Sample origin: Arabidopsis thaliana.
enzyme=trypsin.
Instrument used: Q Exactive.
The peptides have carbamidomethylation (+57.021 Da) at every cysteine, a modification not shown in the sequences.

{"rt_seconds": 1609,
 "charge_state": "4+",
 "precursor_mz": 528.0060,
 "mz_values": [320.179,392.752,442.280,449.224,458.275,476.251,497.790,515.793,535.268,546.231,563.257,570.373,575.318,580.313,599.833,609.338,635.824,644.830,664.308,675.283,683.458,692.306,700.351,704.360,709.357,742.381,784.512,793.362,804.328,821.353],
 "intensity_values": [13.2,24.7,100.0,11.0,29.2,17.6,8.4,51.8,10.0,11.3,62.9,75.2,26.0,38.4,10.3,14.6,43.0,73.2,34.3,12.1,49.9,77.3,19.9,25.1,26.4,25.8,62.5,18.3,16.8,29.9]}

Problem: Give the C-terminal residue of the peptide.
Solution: Arginine, i.e. R.

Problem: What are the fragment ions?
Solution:
392.752	y_7++
442.280	y_4
458.275	y_8++
515.793	y_9++
535.268	a_4
546.231	b_4-NH3
563.257	b_4
570.373	y_5
580.313	y_10++
635.824	y_11-H2O++
644.830	y_11++
664.308	a_5
675.283	b_5-NH3
683.458	y_6
692.306	b_5
700.351	y_12-H2O++
709.357	y_12++
784.512	y_7
804.328	b_6-NH3
821.353	b_6

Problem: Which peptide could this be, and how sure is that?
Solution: YRENEEEEDMTIKPAVR
Estimated confidence: high
Other contenders: nothing close

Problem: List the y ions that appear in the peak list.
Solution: y4, y5, y6, y7, y8, y9, y10, y11 and y12.

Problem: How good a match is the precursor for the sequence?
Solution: Taking 528.0034 as the calculated m/z, the error equals +5.0 ppm.

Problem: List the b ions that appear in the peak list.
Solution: b4, b5 and b6.